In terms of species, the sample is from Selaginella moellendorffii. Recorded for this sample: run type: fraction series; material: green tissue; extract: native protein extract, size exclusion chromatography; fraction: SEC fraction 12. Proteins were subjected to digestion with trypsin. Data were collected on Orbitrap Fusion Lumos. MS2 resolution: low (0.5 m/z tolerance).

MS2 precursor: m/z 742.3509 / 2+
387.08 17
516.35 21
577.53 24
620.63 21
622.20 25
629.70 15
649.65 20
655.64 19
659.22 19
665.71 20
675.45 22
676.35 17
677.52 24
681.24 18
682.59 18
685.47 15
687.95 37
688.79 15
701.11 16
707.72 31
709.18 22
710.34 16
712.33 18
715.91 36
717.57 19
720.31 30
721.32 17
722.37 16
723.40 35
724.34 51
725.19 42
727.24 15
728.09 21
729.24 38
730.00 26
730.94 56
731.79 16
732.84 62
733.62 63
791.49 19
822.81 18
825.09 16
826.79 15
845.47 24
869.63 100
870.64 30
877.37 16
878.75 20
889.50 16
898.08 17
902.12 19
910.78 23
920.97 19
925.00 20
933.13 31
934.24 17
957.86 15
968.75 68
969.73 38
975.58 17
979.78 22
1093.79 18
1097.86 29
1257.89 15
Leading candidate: unassigned
Measured neutral mass: 1482.687 Da